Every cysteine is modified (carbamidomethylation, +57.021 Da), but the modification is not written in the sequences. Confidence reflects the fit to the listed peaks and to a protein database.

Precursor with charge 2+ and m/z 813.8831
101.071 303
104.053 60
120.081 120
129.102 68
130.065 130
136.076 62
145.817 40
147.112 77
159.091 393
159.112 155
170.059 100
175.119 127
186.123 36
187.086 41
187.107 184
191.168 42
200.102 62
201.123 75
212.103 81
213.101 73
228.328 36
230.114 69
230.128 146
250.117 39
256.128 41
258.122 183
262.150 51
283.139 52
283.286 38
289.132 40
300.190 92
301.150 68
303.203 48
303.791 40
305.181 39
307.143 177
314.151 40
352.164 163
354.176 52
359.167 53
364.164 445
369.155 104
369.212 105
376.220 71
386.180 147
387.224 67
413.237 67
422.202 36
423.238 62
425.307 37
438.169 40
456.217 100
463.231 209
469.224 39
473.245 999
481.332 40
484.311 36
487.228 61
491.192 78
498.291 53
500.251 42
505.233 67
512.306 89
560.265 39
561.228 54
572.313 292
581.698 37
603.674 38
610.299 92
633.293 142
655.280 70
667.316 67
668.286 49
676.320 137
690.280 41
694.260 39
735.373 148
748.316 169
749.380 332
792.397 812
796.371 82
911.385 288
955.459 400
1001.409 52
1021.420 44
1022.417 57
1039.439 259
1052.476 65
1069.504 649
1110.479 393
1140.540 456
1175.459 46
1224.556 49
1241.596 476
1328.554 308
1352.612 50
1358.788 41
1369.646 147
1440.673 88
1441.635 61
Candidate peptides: {"WAQTANYGYVPNSR": "99%"}
Mods: none
Chemical formula: C73H103N21O22
Precursor mass error: -4.3 ppm
Bonds covered: 12 of 13
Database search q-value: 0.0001
Source protein: Sialate O-acetylesterase-like (LOC116287818, A0A6P8H1W5)
Observed mass: 1625.752 Da
Fragment annotation:
  101.07 imm(Q)
  136.08 imm(Y)
  159.09 imm(W)
  175.12 y1
  200.10 int. AQ
  212.10 int. PN
  230.11 int. QT
  230.13 a2
  258.12 b2
  262.15 y2
  283.14 int. AQT-H2O
  301.15 int. AQT
  359.17 y3-NH3
  369.16 b3-NH3
  386.18 b3
  456.22 y4-NH3
  473.25 y4
  487.23 b4
  572.31 y5
  655.28 b6-NH3
  676.32 y12-H2O++
  735.37 y6
  792.40 y7
  955.46 y8
  1052.48 y9-NH3
  1069.50 y9
  1140.54 y10
  1224.56 y11-NH3
  1241.60 y11
  1352.61 y12-NH3
  1369.65 y12
  1440.67 y13
Further peaks fit a co-eluting peptide: SVISMAQYDQENSR, 2+, precursor 814.37. Ions: b2 187.11, b3 300.19, b4 387.22, y4 505.23, y5 633.29, y6 748.32, y7 911.39, y8 1039.44, y9 1110.48, y11 1328.55, y12 1441.64

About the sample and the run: The sample is from Actinia fragacea. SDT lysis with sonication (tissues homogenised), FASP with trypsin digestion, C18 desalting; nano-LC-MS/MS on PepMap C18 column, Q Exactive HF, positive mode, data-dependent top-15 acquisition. Experimental condition: material: nematocysts; extract: SDT buffer protein extract, trypsin digest. Protease for the digest: trypsin. Analysis was carried out on Q Exactive HF.